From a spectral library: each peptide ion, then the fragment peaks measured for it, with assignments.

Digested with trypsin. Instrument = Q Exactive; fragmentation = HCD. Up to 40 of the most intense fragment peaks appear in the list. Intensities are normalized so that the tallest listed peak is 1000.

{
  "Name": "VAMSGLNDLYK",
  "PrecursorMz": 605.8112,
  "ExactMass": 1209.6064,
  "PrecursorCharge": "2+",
  "MZ": [84.045, 84.081, 86.097, 96.875, 102.055, 104.053, 120.081, 127.087, 129.102, 130.086, 136.075, 143.118, 147.112, 171.113, 175.090, 175.118, 191.085, 203.085, 219.080, 257.132, 302.153, 310.176, 343.161, 389.184, 423.259, 511.751, 520.759, 538.285, 587.325, 652.332, 698.363, 715.386, 751.365, 765.414, 822.435, 891.454, 909.467, 932.396, 1040.507, 1111.546],
  "i": [53, 50, 253, 78, 99, 796, 47, 69, 65, 55, 53, 661, 115, 823, 145, 68, 95, 94, 149, 165, 69, 105, 51, 47, 73, 62, 105, 54, 160, 139, 65, 133, 47, 80, 472, 53, 1000, 52, 575, 229],
  "assignment": ["", "Imm-K-NH3", "Imm-L/I", "", "", "Imm-M", "", "", "y1-H2O", "y1-NH3", "Imm-Y", "a2", "y1", "b2", "int. AM-CO", "", "int. MS-CO", "int. AM", "int. MS", "", "b3", "y2", "int. LND", "b4", "y3", "y9-H2O++", "y9++", "y4", "", "y5", "", "", "", "y6", "y7", "y8-H2O", "y8", "", "y9", "y10"]
}
Conf.: 0.99

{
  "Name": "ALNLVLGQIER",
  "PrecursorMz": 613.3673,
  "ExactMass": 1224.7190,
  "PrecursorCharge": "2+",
  "MZ": [86.097, 87.056, 90.498, 96.874, 129.102, 136.076, 157.134, 175.119, 185.128, 200.139, 213.160, 228.134, 239.174, 299.171, 304.161, 327.202, 341.218, 353.220, 367.235, 369.213, 381.214, 384.260, 395.269, 398.240, 412.255, 417.244, 423.261, 466.303, 483.331, 494.298, 511.324, 545.304, 579.387, 602.325, 624.407, 698.385, 715.409, 814.477, 927.567, 1041.605],
  "i": [206, 130, 31, 24, 26, 23, 276, 128, 234, 144, 26, 178, 24, 590, 47, 112, 33, 28, 30, 23, 42, 140, 34, 88, 268, 34, 23, 110, 51, 78, 115, 56, 24, 646, 24, 27, 1000, 618, 167, 185],
  "assignment": ["Imm-L/I", "Imm-N", "", "", "", "", "a2", "y1", "b2", "int. LN-CO", "int. LV", "int. LN", "", "b3", "y2", "int. NLV", "int. LNL", "", "", "", "", "a4", "", "int. VLGQ", "b4", "y3", "", "", "a5", "b5-NH3", "b5", "y4", "", "y5", "b6", "y6-NH3", "y6", "y7", "y8", "y9"]
}
Conf.: 0.99

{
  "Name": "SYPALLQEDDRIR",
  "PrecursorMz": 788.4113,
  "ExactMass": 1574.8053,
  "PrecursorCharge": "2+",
  "MZ": [136.076, 169.097, 175.119, 199.180, 223.108, 227.175, 251.103, 282.181, 288.203, 348.154, 399.211, 419.192, 444.304, 514.266, 532.275, 541.321, 559.332, 654.849, 663.362, 674.357, 744.893, 767.393, 773.408, 779.406, 780.398, 786.378, 882.419, 900.442, 914.441, 931.454, 977.411, 1027.522, 1044.538, 1090.494, 1132.524, 1140.598, 1288.617, 1308.689, 1325.715, 1401.706],
  "i": [85, 133, 254, 75, 269, 85, 72, 150, 68, 51, 113, 87, 420, 89, 82, 61, 189, 263, 1000, 64, 48, 94, 48, 113, 123, 48, 103, 217, 80, 48, 97, 113, 53, 112, 98, 57, 48, 83, 49, 52],
  "assignment": ["Imm-Y", "int. PA", "y1", "int. LL-CO", "a2", "int. LL", "b2", "int. PAL", "y2", "b3", "", "b4", "y3", "b5-H2O", "b5", "y4-H2O", "y4", "y11-NH3++", "y11++", "y5", "y12++", "", "", "precursor-H2O++", "", "y6-NH3", "", "", "y7-NH3", "y7", "", "y8-NH3", "y8", "", "b10", "y9-NH3", "b11", "y11-NH3", "y11", "b12"]
}
Conf.: 0.99